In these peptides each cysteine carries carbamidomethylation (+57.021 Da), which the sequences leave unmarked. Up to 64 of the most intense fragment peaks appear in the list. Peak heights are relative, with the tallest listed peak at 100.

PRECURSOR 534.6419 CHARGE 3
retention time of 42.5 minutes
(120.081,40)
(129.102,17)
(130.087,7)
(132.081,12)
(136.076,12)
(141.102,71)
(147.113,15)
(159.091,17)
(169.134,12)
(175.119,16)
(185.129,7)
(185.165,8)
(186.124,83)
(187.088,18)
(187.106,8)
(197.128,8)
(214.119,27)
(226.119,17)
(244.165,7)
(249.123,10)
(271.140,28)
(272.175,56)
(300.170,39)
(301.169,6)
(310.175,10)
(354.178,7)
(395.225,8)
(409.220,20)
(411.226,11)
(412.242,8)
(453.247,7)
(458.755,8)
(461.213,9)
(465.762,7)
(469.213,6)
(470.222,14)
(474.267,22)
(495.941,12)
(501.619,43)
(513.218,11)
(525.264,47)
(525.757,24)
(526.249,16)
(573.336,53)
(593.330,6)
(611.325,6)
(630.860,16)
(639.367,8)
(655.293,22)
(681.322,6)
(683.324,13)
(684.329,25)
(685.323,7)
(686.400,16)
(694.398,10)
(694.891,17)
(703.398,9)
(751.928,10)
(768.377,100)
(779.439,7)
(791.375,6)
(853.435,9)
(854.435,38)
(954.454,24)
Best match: VPQQVLNHLVGLER
Assignment confidence: high
Other possibilities: -
Modified residues: none
Elemental formula: C71H120N22O20
Precursor mass error: -0.7 ppm
Bond coverage: 9 of 13
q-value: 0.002
Source protein: Uncharacterized protein (PSYICH_LOCUS1754, A0A9P0CJC7)
Fragment assignments: y5 = 573.336, y13³⁺ = 501.619, y4 = 474.267, y12-NH3²⁺ = 694.891, y11-NH3²⁺ = 630.860, y1 = 175.119, a2 = 169.134, y13²⁺ = 751.928, y12-H2O²⁺ = 694.398, y12²⁺ = 703.398, y11²⁺ = 639.367, y7²⁺ = 412.242, b2 = 197.128, b8²⁺ = 458.755, b4 = 453.247, b7 = 779.439

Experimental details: Species sampled: Psylliodes chrysocephalus. Experimental condition: material: whole body, adult females (pool of 4). The enzyme used for digestion was trypsin. Data were collected with HCD fragmentation on Q Exactive.